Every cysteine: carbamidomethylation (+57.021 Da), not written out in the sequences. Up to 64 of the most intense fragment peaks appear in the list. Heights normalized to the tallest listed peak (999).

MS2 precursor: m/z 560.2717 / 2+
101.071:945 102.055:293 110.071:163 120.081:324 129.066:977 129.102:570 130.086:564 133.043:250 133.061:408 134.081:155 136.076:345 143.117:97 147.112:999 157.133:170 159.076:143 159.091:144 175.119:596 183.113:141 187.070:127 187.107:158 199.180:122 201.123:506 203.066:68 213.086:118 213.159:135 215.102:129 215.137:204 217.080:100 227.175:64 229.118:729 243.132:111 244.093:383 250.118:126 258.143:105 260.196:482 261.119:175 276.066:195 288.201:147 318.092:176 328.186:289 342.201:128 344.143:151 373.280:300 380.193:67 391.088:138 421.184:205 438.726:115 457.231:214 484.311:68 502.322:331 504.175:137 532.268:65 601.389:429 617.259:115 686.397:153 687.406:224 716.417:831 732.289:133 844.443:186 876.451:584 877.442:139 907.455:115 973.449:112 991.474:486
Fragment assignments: 147.112 is y1 +K, 260.196 is y2 +L, 373.280 is y3 +L, 502.322 is y4 +E, 601.389 is y5 +V, 716.417 is y6 +D, 876.451 is y7 +C, 438.726 is y7 2+, 991.474 is y8 +N[Deamidated], 129.066 is b2 +GA, 244.093 is b3 +N[Deamidated], 129.102 is y1-H2O, 130.086 is y1-NH3, 484.311 is y4-H2O, 101.071 is a2, 159.076 is internal AN[Deamidated]-CO, 187.070 is internal AN[Deamidated], 187.107 is internal DV-CO, 199.180 is internal LL-CO, 201.123 is internal VE-CO, 215.102 is internal DV, 215.137 is internal EL-CO, 227.175 is internal LL, 229.118 is internal VE, 243.132 is internal EL, 276.066 is internal N[Deamidated]C, 342.201 is internal VEL, 344.143 is internal DVE, 391.088 is internal N[Deamidated]CD, 457.231 is internal DVEL, 504.175 is internal CDVE, 102.055 is Imm-E, 133.043 is Imm-C(cam)
Suggested sequence: GAN[Deamidated]CDVELLK, 99%
Precursor mass error: +1.0 ppm
Matched intensity: 68%
Protein: Testis-specific gene 10 protein (TSGA10, Q9BZW7)
Protein positions: 18-27
Taxon: Homo sapiens
Neutral mass: 1118.529 Da

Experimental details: Sample organism: Homo sapiens. Sample details: material: ejaculated spermatozoa. The digesting enzyme was trypsin. The method of fragmentation was HCD.